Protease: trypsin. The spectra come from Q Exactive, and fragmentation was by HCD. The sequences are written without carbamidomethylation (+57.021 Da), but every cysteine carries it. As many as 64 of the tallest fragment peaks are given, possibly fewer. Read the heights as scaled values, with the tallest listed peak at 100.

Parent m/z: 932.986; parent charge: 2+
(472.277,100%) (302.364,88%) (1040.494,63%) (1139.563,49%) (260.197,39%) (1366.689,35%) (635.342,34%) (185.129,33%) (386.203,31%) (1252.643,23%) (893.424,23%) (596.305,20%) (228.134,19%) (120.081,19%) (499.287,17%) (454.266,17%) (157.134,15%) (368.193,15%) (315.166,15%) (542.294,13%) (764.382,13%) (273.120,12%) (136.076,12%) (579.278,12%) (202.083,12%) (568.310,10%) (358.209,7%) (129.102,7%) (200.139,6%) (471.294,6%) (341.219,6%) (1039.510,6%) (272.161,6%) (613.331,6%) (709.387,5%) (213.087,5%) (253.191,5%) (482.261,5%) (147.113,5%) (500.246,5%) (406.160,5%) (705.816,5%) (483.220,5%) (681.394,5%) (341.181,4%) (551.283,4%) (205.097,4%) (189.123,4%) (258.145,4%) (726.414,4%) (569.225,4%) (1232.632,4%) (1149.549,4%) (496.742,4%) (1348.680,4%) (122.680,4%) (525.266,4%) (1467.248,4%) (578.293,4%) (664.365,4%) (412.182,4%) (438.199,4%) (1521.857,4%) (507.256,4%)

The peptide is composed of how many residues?
A total of 16 residues.

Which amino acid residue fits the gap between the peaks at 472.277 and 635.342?
With a residue mass of 163.063, tyrosine (Y) matches the gap of 163.065.

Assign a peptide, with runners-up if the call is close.
1. IASNLNLVFEQ[Deamidated]YPDLK	0.99

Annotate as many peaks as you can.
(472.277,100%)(y4) (302.364,88%)(none) (1040.494,63%)(y8) (1139.563,49%)(y9) (260.197,39%)(y2) (1366.689,35%)(y11) (635.342,34%)(y5) (185.129,33%)(b2) (386.203,31%)(b4) (1252.643,23%)(y10) (893.424,23%)(y7) (596.305,20%)(b6-NH3) (228.134,19%)(int(NL)) (120.081,19%)(Imm-F) (499.287,17%)(b5) (454.266,17%)(y4-H2O) (157.134,15%)(a2) (368.193,15%)(b4-H2O) (315.166,15%)(int(SNL)) (542.294,13%)(none) (764.382,13%)(y6) (273.120,12%)(int(ASN)) (136.076,12%)(Imm-Y) (579.278,12%)(none) (202.083,12%)(int(SN)) (568.310,10%)(none) (358.209,7%)(a4) (129.102,7%)(y1-H2O) (200.139,6%)(int(NL-CO)) (471.294,6%)(a5) (341.219,6%)(int(LNL)) (1039.510,6%)(none) (272.161,6%)(b3) (613.331,6%)(b6) (709.387,5%)(b7-NH3) (213.087,5%)(int(PD)) (253.191,5%)(none) (482.261,5%)(b5-NH3) (147.113,5%)(y1) (500.246,5%)(none) (406.160,5%)(int(FEQ[Deamidated])) (705.816,5%)(none) (483.220,5%)(none) (681.394,5%)(none) (341.181,4%)(none) (551.283,4%)(none) (205.097,4%)(none) (189.123,4%)(none) (258.145,4%)(none) (726.414,4%)(b7) (569.225,4%)(int(FEQ[Deamidated]Y)) (1232.632,4%)(none) (1149.549,4%)(none) (496.742,4%)(none) (1348.680,4%)(y11-H2O) (122.680,4%)(none) (525.266,4%)(none) (1467.248,4%)(none) (578.293,4%)(none) (664.365,4%)(none) (412.182,4%)(none) (438.199,4%)(none) (1521.857,4%)(none) (507.256,4%)(none)

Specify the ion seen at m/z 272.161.
Peak m/z 272.161 -> b3: the first 3 residues (IAS), charge 1+.